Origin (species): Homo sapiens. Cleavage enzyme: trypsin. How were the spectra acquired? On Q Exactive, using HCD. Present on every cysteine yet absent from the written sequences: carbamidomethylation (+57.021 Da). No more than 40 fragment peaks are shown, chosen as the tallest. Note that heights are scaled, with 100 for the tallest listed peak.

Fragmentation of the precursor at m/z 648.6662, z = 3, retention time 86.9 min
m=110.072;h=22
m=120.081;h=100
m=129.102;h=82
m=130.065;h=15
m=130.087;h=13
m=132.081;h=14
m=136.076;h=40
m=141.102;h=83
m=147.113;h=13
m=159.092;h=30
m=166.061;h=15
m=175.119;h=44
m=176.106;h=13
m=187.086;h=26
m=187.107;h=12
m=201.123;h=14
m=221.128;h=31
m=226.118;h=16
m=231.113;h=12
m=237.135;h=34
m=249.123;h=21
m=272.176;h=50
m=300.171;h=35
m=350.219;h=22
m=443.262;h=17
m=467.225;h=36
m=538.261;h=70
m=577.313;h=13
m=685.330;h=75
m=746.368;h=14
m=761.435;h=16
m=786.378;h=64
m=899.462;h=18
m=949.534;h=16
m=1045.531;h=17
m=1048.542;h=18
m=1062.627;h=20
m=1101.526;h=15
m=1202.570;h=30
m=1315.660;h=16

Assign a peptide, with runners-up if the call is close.
* LWSNKLTSDLTFAYER, probability 0.99

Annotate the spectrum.
- 120.081: Imm-F
- 685.330: y5
- 538.261: y4
- 786.378: y6
- 272.176: a2
- 175.119: y1
- 136.076: Imm-Y
- 467.225: y3
- 300.171: b2
- 221.128: internal-TF-CO
- 159.092: Imm-W
- 1202.570: y10
- 249.123: internal-TF
- 899.462: y7
- 443.262: internal-SNKL
- 1045.531: b9
- 1315.660: y11
- 1101.526: y9
- 231.113: internal-TF-H2O

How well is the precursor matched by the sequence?
Compared with the calculated m/z (648.6669), the error amounts to -1.1 ppm.